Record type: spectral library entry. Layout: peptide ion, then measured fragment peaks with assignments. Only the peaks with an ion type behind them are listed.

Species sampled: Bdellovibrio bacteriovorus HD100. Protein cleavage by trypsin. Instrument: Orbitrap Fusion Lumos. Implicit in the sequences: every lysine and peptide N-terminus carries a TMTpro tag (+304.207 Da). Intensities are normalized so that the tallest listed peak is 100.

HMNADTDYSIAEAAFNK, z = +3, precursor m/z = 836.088
120.081 2 immonium F
136.075 4 immonium Y
201.087 3 int AE
217.081 1 int DT
251.102 1 int YS
272.123 5 int AEA
272.159 1 int SIA
305.213 7 cleaved tag
343.162 1 int AEAA
344.181 8 b3++
379.700 9 b4++
414.278 2 a1+
437.213 20 b5++
442.272 13 b1+
451.319 20 y1+
478.730 5 b6-H2O++
487.736 11 b6++
536.244 11 b7-H2O++
545.250 94 b7++
548.334 4 y2-NH3+
565.361 39 y2+
573.313 9 b2+
626.781 23 b8++
661.292 100 b9-H2O++
670.297 38 b9++
712.429 41 y3+
717.833 21 b10-H2O++
758.392 6 b4+
762.358 8 b11++
783.466 25 y4+
826.877 5 b12++
854.502 15 y5+
873.417 11 b5+
965.534 2 y6-H2O+
966.521 1 y6-NH3+
974.470 3 b6+
983.544 9 y6+
1054.582 8 y7+
1071.477 2 b7-H2O+
1089.492 14 b7+
1167.662 1 y8+
1252.553 5 b8+
1254.697 1 y9+
1321.578 7 b9-H2O+
1339.591 5 b9+
1434.658 1 b10-H2O+
1452.665 2 b10+
Confidence: 0.99

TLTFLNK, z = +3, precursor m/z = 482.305
120.081 75 immonium F
228.134 2 int LN
233.165 7 int FL-CO
261.159 2 int FL
305.214 18 cleaved tag
378.268 3 a1+
406.262 34 b1+
451.320 49 y1+
491.350 6 a2+
501.334 5 b2-H2O+
519.346 44 b2+
548.335 22 y2-NH3+
565.363 100 y2+
592.399 9 a3+
602.383 77 b3-H2O+
620.393 97 b3+
661.424 4 y3-NH3+
678.446 17 y3+
739.467 20 a4+
749.451 23 b4-H2O+
767.461 48 b4+
825.513 3 y4+
880.544 2 b5+
Confidence: 0.99